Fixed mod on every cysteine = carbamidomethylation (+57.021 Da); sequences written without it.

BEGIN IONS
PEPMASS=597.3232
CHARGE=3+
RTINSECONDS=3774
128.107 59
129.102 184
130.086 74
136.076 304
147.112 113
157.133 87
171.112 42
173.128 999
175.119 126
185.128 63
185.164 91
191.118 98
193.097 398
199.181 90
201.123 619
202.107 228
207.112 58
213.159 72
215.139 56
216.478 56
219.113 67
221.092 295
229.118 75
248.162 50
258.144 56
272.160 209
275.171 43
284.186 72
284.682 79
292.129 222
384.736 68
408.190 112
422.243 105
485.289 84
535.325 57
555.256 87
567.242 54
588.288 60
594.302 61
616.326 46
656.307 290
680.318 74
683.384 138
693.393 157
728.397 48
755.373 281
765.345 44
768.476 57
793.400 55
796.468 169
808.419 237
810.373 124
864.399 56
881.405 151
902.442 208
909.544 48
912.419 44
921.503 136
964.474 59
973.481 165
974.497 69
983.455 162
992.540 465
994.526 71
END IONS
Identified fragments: {"175.119": "y1", "594.302": "y5", "683.384": "b6", "768.476": "a7", "796.468": "b7", "808.419": "b15 2+", "810.373": "y7", "864.399": "y8-NH3", "881.405": "y8", "909.544": "b8"}
Best hit: QRVGLELIASENFASR (confidence 0.90)
Precursor mass error: -0.3 ppm
Backbone bonds with an ion: 6 of 15
Protein's organism: Mus musculus
Order taken from the database: Q1-E6, S10-E11, N12-S15
Likely interfering peptide: TVALDGTLFQK, 2+, precursor 596.83. Ions: y1 147.112, b2 201.123, b3 272.160, y2 275.171, y3 422.243, y4 535.325, y6 693.393, y8 921.503, y9 992.540

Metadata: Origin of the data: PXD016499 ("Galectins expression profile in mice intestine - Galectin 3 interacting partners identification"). Sample source (organism): Mus musculus. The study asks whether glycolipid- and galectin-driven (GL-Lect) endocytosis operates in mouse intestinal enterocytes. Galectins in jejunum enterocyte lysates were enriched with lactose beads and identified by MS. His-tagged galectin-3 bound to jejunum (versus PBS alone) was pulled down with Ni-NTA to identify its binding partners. Conditions of this sample: strain: C57BL/6; material: jejunum enterocytes. Proteins were proteolysed with trypsin. Precursors were fragmented using HCD.